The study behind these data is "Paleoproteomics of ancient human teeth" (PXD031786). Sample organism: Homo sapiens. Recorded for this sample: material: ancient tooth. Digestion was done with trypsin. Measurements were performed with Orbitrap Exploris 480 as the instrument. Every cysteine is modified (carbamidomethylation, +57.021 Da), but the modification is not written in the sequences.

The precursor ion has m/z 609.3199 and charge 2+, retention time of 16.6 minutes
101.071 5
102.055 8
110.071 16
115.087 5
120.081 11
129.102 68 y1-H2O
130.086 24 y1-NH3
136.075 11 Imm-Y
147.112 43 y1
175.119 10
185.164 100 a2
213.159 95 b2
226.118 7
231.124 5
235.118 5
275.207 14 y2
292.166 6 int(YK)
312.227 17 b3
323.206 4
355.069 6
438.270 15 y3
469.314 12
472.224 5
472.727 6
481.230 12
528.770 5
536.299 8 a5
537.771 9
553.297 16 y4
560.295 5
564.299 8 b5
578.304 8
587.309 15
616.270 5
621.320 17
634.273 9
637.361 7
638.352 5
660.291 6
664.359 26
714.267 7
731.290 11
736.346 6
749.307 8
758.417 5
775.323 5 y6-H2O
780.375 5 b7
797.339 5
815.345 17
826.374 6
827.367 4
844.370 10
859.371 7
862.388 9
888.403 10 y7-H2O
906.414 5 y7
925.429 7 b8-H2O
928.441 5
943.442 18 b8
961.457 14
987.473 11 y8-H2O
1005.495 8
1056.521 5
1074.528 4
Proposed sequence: VLVLDTDYKK, carrying an aluminium ion in place of three protons (+23.958 Da) at an undetermined site, 0.90
Protein: Beta-lactoglobulin (LGB, P02754)
Position in protein: 108-117
Species: Bos taurus